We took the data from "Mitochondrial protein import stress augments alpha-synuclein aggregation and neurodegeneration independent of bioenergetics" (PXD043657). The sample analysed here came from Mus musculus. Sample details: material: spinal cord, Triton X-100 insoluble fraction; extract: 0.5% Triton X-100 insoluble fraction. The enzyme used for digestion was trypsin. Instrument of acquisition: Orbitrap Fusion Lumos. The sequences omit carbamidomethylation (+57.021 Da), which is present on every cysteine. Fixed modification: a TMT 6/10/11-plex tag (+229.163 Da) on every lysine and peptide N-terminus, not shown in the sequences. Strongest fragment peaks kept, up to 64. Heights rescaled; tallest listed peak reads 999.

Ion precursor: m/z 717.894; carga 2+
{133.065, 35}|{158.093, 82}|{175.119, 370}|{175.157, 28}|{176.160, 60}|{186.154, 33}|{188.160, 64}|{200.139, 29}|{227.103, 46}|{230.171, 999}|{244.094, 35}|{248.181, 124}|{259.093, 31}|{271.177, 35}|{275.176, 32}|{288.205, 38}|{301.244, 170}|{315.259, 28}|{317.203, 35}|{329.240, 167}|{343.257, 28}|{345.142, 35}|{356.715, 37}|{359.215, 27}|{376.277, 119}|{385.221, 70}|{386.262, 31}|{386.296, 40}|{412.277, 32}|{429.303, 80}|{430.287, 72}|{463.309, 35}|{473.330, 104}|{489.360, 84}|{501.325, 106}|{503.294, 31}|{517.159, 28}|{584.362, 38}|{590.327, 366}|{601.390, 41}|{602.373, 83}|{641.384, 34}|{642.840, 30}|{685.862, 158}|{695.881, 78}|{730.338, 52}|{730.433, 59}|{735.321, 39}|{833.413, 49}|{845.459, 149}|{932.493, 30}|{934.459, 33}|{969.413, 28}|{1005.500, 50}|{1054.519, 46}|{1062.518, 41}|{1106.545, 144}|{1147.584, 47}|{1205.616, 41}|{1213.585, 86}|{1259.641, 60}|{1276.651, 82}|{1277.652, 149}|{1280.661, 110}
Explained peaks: {"175.119": "y1 +R", "288.205": "y2 +L", "503.294": "y4 +TN", "590.327": "y5 +S", "833.413": "y7 +QD", "934.459": "y8 +T", "1005.500": "y9 +A", "1106.545": "y10 +T", "329.240": "b1 +V", "430.287": "b2 +T", "501.325": "b3 +A", "602.373": "b4 +T", "730.433": "b5 +Q", "845.459": "b6 +D", "932.493": "b7 +S", "1147.584": "b9 +TN", "158.093": "y1-NH3", "271.177": "y2-NH3", "385.221": "y3-NH3", "412.277": "b2-H2O", "584.362": "b4-H2O", "301.244": "a1", "473.330": "a3", "244.094": "QD internal", "345.142": "TQD internal", "230.171": "intact tag"}
Candidate: VTATQDSTNLR (almost certain, 99%)
PTMs: only the fixed ones | Monoisotopic mass: 1433.7677 Da | Matched intensity: 61% | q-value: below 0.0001 | Order taken from the database: T8-N9